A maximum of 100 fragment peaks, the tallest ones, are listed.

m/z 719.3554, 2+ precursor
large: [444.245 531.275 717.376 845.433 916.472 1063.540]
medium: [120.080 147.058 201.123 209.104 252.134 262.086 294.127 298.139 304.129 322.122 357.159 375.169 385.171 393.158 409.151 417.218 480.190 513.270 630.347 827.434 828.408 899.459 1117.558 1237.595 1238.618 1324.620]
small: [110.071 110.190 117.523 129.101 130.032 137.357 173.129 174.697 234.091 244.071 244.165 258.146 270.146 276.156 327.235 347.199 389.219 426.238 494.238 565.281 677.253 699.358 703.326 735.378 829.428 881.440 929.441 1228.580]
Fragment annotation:
120.08 → imm F
129.10 → y1-H2O
173.13 → a2
201.12 → b2
234.09 → internal SC[Propionamide]-CO
258.15 → y2-H2O
262.09 → internal SC[Propionamide]
276.16 → y2
294.13 → internal C[Propionamide]F-CO
298.14 → internal PAE
322.12 → internal C[Propionamide]F
357.16 → b3-H2O
375.17 → b3
385.17 → internal SPAE
393.16 → internal C[Propionamide]FA
409.15 → internal SC[Propionamide]F
426.24 → y4-H2O
444.25 → y4
480.19 → internal SC[Propionamide]FA
513.27 → y5-H2O
531.28 → y5
630.35 → y6
699.36 → y7-H2O
703.33 → b6-H2O
717.38 → y7
827.43 → y8-H2O
828.41 → y8-NH3
845.43 → y8
916.47 → y9
1063.54 → y10
1237.60 → y11
1324.62 → y12
Leading candidate: LSC[Propionamide]FAQSVSPAEK
Match confidence: 0.90
Modified residues: propionamide on C3; Elemental formula: C62H100N16O21S; Calculated mass: 1436.6970 Da; Share of listed intensity explained: 78%; Bonds covered: 10 of 12; Source protein: Fascin (Fscn1, P85845); Position in protein: 119-131; Observed mass: 1436.696 Da; Residues whose order the peaks leave open: P10-A11, E12-K13

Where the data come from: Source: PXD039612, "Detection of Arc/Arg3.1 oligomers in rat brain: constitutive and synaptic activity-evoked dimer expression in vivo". The analysed material came from Rattus norvegicus. DSG-crosslinked tissue lysates immunoprecipitated (anti-Arc antibody or nanobody), SDS-PAGE, Coomassie-stained bands excised, in-gel trypsin digest; nanoLC C18 with Exploris 480, FAIMS (CV -45/-65 V), DDA. The protein sample was treated with trypsin for digestion. Instrument: Orbitrap Exploris 480; fragmentation: HCD.